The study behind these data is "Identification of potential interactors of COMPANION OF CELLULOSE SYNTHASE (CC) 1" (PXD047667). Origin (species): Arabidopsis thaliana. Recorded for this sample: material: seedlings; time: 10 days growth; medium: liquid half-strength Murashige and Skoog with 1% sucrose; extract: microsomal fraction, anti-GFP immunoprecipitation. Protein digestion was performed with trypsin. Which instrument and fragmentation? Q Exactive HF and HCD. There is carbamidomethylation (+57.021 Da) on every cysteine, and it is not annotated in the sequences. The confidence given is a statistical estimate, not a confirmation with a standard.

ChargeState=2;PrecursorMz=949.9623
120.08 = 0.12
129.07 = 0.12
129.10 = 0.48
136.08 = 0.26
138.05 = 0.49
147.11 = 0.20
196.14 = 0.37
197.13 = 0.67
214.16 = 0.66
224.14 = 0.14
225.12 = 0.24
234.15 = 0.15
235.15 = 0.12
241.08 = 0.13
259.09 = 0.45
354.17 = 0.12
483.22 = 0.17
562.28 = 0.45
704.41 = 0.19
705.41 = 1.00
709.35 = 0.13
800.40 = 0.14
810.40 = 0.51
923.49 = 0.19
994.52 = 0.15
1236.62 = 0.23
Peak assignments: {"147.11": "y(1) +K", "234.15": "y(2) +S", "562.28": "y(6)", "709.35": "y(7) +F", "810.40": "y(8) +T", "923.49": "y(9) +I", "994.52": "y(10) +A", "1236.62": "y(13) +GGQ", "129.10": "y(1)-H2O", "224.14": "b(2)-H2O", "225.12": "b(2)-NH3", "354.17": "b(3)-NH3", "214.16": "a(2)", "241.08": "internal EE-H2O", "259.09": "internal EE", "120.08": "immonium F", "136.08": "immonium Y"}
Candidates:
1. QIEEYGGQAITFGGDVSK, 0.90
PTMs: none
Formula: C83H127N21O30
Monoisotopic mass: 1897.9058 Da
Error: +2.3 ppm
Backbone bonds with an ion: 8 of 17
Observed mass: 1897.910 Da
Residues whose order the peaks leave open: Q1-Y5, G6-Q8, G13-V16